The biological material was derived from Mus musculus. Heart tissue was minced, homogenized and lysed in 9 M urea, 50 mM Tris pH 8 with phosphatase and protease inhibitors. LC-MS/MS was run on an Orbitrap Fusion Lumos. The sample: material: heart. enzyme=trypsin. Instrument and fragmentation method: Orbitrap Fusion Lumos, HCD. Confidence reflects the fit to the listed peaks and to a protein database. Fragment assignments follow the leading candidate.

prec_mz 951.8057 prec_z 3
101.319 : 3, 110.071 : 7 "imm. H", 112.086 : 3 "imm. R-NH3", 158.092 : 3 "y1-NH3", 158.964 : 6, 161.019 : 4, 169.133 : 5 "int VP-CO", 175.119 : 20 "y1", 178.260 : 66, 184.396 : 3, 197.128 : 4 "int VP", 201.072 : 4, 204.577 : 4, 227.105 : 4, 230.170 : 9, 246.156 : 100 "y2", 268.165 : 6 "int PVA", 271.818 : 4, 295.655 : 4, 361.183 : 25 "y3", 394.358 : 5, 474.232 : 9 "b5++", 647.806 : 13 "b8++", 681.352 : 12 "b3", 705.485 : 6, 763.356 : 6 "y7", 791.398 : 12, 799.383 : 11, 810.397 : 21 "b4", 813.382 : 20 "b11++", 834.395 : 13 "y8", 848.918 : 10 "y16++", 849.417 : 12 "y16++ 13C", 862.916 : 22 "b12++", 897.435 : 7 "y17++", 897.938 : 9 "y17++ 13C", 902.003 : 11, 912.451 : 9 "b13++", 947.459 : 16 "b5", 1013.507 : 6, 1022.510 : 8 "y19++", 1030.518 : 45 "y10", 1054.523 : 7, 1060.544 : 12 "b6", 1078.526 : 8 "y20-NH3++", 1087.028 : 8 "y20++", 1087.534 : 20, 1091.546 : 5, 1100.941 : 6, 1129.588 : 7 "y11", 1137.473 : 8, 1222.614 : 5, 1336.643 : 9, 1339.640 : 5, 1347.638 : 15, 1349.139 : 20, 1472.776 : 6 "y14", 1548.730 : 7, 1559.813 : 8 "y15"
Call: (tmtpro)-FNDEHIPDSPFVVPVASLSDDAR with a sodium ion in place of a proton (+21.982 Da); the site is not settled
Estimated probability: 90%
Species: Mus musculus; Measured neutral mass: 2852.395 Da